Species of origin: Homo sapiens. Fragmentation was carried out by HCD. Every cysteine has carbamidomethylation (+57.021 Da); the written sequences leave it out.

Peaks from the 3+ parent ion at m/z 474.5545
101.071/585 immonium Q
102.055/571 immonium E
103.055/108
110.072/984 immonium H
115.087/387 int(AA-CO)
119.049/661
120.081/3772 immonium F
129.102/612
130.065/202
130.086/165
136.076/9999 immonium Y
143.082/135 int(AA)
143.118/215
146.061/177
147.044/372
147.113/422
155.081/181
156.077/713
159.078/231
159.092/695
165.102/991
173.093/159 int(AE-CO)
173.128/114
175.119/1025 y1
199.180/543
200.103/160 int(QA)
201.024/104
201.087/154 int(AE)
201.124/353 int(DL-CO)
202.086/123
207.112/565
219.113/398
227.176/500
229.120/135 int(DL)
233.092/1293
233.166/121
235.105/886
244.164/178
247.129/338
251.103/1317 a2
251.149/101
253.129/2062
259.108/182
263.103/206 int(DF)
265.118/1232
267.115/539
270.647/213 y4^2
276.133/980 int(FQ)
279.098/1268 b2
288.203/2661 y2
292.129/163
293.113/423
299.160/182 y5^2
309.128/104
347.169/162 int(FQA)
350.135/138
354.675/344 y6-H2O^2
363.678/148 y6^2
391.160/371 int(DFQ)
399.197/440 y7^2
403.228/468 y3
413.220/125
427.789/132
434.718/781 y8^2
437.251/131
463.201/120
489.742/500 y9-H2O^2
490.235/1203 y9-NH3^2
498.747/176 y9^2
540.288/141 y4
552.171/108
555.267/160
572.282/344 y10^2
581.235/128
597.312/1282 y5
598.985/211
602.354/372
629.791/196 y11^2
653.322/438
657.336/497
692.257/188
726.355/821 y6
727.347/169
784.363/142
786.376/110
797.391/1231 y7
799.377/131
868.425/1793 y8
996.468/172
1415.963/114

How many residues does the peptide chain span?
Residue count: 12.

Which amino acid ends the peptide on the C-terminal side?
Arginine, R.

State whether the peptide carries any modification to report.
No.

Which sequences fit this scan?
YDFQAAEGHDLR
Match confidence: 0.99